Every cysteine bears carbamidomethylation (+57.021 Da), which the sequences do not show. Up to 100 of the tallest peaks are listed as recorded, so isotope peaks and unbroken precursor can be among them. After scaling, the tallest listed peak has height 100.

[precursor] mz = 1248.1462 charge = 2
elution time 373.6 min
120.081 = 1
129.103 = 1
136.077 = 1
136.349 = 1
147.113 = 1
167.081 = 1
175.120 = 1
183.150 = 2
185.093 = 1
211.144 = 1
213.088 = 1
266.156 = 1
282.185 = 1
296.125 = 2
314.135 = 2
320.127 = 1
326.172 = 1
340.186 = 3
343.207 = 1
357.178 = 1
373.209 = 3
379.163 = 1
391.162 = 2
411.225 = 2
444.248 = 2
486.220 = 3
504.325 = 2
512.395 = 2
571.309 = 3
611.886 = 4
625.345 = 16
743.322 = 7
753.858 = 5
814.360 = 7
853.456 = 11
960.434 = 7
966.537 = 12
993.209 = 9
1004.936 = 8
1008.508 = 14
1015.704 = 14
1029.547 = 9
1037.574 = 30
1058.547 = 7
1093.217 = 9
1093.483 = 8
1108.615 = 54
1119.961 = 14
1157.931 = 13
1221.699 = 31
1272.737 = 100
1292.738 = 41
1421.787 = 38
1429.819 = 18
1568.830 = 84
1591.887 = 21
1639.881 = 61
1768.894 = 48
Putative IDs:
1. LPDTTAQEAFEALAALVEGGPAPAR | firm
Modified residues: none; Calculated monoisotopic mass: 2494.2704 Da; Precursor error: +3.0 ppm; Explained intensity: 60%; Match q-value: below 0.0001; Order taken from the database: L1-P2, T4-Q7, V17-E18, G19-A22, P23-A24
Interpreted peaks:
- 120.081: imm(F)
- 175.120: y1
- 183.150: a2
- 185.093: internal-PD-CO
- 211.144: b2
- 213.088: internal-PD
- 296.125: internal-PDT-H2O
- 314.135: internal-PDT
- 326.172: b3
- 343.207: y3
- 486.220: internal-PDTTA
- 625.345: y7
- 853.456: y9
- 966.537: y10
- 1037.574: y11
- 1108.615: y12
- 1221.699: y13
- 1292.738: y14
- 1421.787: y15
- 1568.830: y16
- 1639.881: y17
- 1768.894: y18

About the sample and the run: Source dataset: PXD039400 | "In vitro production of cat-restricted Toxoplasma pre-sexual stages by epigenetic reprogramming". The study's record names Homo sapiens and Toxoplasma gondii RH. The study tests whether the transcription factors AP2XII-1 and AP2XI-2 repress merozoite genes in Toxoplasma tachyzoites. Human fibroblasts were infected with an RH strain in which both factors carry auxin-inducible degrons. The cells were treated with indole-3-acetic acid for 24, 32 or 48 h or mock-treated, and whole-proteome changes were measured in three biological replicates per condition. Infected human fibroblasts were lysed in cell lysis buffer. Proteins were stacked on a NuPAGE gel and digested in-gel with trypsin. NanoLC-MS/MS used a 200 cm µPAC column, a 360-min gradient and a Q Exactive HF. The peptides come from proteins digested with trypsin. For these measurements the instrument was Q Exactive HF.